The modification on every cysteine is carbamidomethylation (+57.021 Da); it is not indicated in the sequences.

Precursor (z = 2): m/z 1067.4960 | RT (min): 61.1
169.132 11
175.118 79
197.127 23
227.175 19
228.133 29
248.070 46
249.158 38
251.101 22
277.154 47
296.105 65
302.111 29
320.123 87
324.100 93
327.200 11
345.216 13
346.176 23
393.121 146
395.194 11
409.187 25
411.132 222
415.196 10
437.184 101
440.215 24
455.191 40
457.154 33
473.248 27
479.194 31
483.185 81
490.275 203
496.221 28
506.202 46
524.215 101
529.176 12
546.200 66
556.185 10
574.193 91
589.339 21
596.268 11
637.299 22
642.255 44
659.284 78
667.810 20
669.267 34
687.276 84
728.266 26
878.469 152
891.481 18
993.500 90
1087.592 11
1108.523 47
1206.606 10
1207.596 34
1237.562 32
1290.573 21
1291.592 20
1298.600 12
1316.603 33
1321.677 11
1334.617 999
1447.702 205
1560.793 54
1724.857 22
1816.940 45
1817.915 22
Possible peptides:
#1 YSCYIIPEDDSTTVPFAR	99%
Mods: only the fixed ones | Elemental formula: C95H140N22O32S | Monoisotopic mass: 2132.9725 Da | Precursor mass error: +2.3 ppm | Explained intensity: 80% | Cleavages seen: 12 of 17 | Source protein: peptidylprolyl isomerase (PTTT1_LOCUS9763, A0A8J9S1Y0) | Residues: 95-112 | Protein's organism: Phaeodactylum tricornutum
Matched peaks:
- 175.118: y1+
- 490.275: y4+
- 589.339: y5+
- 878.469: y8+
- 993.500: y9+
- 1108.523: y10+
- 1237.562: y11+
- 1334.617: y12+
- 667.810: y12++
- 1447.702: y13+
- 1560.793: y14+
- 251.101: b2+
- 411.132: b3+
- 574.193: b4+
- 687.276: b5+
- 473.248: y4-NH3+
- 1316.603: y12-H2O+
- 393.121: b3-H2O+
- 556.185: b4-H2O+
- 669.267: b5-H2O+
- 546.200: a4+
- 659.284: a5+
- 169.132: int VP-CO
- 197.127: int VP
- 227.175: int II
- 248.070: int SC
- 249.158: int YI-CO
- 277.154: int YI
- 296.105: int CY-CO
- 324.100: int CY
- 437.184: int CYI
- 457.154: int PEDD
- 524.215: int SCYI

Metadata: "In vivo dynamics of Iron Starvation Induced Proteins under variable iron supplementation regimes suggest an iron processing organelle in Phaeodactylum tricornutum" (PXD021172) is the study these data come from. The sample under study is from Phaeodactylum tricornutum. Recorded for this sample: material: cells. The sample was digested using trypsin. Instrument | Q Exactive Plus.